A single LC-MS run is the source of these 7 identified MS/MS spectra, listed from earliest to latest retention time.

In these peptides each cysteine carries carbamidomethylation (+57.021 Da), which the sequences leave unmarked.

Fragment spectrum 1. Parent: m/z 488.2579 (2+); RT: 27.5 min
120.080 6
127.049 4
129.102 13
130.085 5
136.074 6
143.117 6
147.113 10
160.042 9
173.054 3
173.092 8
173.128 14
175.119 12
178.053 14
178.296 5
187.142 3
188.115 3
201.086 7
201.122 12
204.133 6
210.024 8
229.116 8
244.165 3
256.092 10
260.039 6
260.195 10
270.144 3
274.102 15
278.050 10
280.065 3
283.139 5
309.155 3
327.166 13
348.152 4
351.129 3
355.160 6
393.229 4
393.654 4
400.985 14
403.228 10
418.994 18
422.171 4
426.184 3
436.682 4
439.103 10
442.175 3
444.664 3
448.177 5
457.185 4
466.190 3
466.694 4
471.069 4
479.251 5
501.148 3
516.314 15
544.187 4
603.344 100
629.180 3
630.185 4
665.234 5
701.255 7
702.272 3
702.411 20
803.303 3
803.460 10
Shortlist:
1) GDTVSLVER	almost certain
Matched intensity: 39% | Cleavages seen: 6 of 8 | Species: Homo sapiens
Labelled peaks: [(175.119, "y1"), (403.228, "y3"), (516.314, "y4"), (603.344, "y5"), (702.411, "y6"), (803.460, "y7"), (173.054, "b2"), (274.102, "b3"), (393.229, "y7-H2O++"), (256.092, "b3-H2O"), (355.160, "b4-H2O"), (479.251, "p-H2O++")]

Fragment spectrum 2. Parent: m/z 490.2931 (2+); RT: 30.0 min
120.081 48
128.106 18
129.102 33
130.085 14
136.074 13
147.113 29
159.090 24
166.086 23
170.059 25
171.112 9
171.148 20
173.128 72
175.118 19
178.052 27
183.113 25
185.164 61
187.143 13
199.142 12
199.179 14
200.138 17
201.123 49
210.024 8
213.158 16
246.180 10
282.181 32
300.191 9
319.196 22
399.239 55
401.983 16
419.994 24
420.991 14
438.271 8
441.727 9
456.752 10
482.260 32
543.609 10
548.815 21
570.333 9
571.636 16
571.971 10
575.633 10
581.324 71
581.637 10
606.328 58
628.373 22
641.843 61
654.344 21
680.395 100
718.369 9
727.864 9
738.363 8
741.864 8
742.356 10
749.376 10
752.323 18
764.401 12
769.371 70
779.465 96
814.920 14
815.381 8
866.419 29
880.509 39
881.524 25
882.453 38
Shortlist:
1) VTVVVYTAK	almost certain
Matched intensity: 40% | Cleavages seen: 7 of 8
Labelled peaks: [(147.113, "y1"), (319.196, "y3"), (482.260, "y4"), (581.324, "y5"), (680.395, "y6"), (779.465, "y7"), (880.509, "y8"), (201.123, "b2"), (300.191, "b3"), (129.102, "y1-H2O"), (130.085, "y1-NH3"), (200.138, "y2-H2O"), (183.113, "b2-H2O"), (282.181, "b3-H2O"), (173.128, "a2"), (136.074, "immonium Y")]

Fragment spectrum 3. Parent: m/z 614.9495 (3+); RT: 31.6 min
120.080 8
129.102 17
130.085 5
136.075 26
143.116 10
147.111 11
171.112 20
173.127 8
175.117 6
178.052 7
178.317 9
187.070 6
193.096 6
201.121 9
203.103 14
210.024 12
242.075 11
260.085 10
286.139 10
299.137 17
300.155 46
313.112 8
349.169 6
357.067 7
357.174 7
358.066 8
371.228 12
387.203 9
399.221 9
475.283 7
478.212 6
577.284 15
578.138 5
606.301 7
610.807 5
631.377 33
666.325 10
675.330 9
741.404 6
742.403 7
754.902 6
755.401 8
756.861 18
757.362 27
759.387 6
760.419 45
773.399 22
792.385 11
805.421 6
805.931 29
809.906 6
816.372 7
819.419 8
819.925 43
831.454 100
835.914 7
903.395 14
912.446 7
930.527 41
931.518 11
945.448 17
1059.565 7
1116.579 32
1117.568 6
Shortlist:
1) DGSAYEFKGDPVVESDK	almost certain
Matched intensity: 28% | Cleavages seen: 10 of 16
Labelled peaks: [(147.111, "y1"), (349.169, "y3"), (478.212, "y4"), (577.284, "y5"), (773.399, "y7"), (387.203, "y7++"), (945.448, "y9"), (610.807, "y11++"), (675.330, "y12++"), (756.861, "y13++"), (792.385, "y14++"), (260.085, "b3"), (129.102, "y1-H2O"), (130.085, "y1-NH3"), (755.401, "y7-H2O"), (666.325, "y12-H2O++"), (242.075, "b3-H2O"), (313.112, "b4-H2O"), (120.080, "immonium F"), (136.075, "immonium Y"), (757.362, "y13++ isotope")]

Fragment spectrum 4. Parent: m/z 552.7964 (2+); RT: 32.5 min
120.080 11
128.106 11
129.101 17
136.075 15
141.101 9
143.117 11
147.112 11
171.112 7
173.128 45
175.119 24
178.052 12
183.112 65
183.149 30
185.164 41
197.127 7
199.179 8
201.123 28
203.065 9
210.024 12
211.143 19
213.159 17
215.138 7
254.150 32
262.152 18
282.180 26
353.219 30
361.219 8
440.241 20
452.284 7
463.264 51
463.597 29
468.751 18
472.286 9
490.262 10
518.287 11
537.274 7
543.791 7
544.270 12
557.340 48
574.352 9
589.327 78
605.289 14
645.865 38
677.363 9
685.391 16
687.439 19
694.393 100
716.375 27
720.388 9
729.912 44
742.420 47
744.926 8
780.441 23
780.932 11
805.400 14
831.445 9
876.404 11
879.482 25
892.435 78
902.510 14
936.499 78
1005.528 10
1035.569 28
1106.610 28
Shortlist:
1) VLSSIDIDSR	almost certain
Matched intensity: 17% | Cleavages seen: 7 of 9
Labelled peaks: [(175.119, "y1"), (262.152, "y2"), (490.262, "y4"), (605.289, "y5"), (805.400, "y7"), (892.435, "y8"), (1005.528, "y9"), (213.159, "b2"), (282.180, "b3-H2O"), (185.164, "a2"), (543.791, "p-H2O++")]

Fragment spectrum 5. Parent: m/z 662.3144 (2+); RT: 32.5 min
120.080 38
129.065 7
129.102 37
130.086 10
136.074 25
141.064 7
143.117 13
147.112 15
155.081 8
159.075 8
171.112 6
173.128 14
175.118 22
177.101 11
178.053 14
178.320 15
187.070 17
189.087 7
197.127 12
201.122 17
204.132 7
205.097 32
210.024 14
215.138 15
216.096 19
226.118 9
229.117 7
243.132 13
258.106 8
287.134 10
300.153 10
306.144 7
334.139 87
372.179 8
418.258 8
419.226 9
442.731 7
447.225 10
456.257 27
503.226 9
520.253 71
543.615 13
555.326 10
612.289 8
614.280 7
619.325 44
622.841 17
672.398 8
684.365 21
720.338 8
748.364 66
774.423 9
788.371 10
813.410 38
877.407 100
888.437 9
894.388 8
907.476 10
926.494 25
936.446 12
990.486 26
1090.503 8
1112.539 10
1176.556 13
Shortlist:
1) FGEIEEVPM[+15.9949]TR	almost certain
Matched intensity: 65% | Cleavages seen: 8 of 10
Labelled peaks: [(175.118, "y1"), (520.253, "y4"), (619.325, "y5"), (748.364, "y6"), (877.407, "y7"), (990.486, "y8"), (1176.556, "y10"), (205.097, "b2"), (334.139, "b3"), (447.225, "b4"), (456.257, "y4-CH4SO"), (503.226, "y4-NH3"), (555.326, "y5-CH4SO"), (684.365, "y6-CH4SO"), (813.410, "y7-CH4SO"), (926.494, "y8-CH4SO"), (177.101, "a2"), (306.144, "a3"), (419.226, "a4"), (159.075, "int GE-CO"), (187.070, "int GE"), (197.127, "int VP"), (201.122, "int EV-CO"), (215.138, "int EI-CO"), (229.117, "int EV"), (243.132, "int EI"), (300.153, "int GEI"), (120.080, "immonium F")]

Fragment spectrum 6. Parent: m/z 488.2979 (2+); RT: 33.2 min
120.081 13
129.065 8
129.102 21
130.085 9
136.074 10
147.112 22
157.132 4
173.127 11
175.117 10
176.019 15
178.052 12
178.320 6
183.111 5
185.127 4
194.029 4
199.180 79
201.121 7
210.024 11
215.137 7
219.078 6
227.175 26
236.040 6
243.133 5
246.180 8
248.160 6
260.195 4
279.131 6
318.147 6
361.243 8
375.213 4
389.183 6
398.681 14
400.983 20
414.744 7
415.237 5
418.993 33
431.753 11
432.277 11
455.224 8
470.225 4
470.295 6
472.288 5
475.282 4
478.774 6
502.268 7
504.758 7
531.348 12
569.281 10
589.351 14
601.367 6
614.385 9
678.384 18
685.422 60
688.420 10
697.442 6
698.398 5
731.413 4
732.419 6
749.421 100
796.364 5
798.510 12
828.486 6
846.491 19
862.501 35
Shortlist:
1) ILAM[+15.9949]VALTK	almost certain
Matched intensity: 57% | Cleavages seen: 8 of 8
Labelled peaks: [(147.112, "y1"), (248.160, "y2"), (361.243, "y3"), (432.277, "y4"), (531.348, "y5"), (678.384, "y6"), (749.421, "y7"), (375.213, "y7++"), (862.501, "y8"), (431.753, "y8++"), (227.175, "b2"), (129.102, "y1-H2O"), (130.085, "y1-NH3"), (614.385, "y6-CH4SO"), (685.422, "y7-CH4SO"), (731.413, "y7-H2O"), (798.510, "y8-CH4SO"), (199.180, "a2"), (157.132, "int LA-CO"), (185.127, "int LA"), (215.137, "int LT"), (219.078, "int AM[+15.9949]"), (318.147, "int AM[+15.9949]V"), (389.183, "int AM[+15.9949]VA")]

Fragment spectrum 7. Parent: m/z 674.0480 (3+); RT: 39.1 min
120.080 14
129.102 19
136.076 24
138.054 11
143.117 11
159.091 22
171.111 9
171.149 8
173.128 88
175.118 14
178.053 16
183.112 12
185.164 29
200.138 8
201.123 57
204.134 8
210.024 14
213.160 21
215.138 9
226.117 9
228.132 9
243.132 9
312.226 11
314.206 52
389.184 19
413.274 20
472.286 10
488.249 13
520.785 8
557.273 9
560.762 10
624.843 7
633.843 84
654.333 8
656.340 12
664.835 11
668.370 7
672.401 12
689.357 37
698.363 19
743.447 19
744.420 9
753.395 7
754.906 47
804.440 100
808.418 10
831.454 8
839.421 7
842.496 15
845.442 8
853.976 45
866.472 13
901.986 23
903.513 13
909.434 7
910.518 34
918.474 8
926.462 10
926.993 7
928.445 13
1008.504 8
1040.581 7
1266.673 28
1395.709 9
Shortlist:
1) SILVVIEPEHSESLALKR	almost certain
Matched intensity: 63% | Cleavages seen: 9 of 17
Labelled peaks: [(175.118, "y1"), (903.513, "y8"), (1040.581, "y9"), (1266.673, "y11"), (633.843, "y11++"), (1395.709, "y12"), (698.363, "y12++"), (754.906, "y13++"), (804.440, "y14++"), (853.976, "y15++"), (910.518, "y16++"), (201.123, "b2"), (314.206, "b3"), (413.274, "b4"), (200.138, "y3-NH3++"), (624.843, "y11-H2O++"), (689.357, "y12-H2O++"), (183.112, "b2-H2O"), (173.128, "a2"), (668.370, "p-NH3+++"), (185.164, "int LV-CO"), (213.160, "int LV"), (215.138, "int IE-CO"), (243.132, "int IE"), (312.226, "int LVV")]

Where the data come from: The proteins underwent trypsin digestion. Fragmentation was carried out by HCD, with LTQ Orbitrap Elite as the instrument.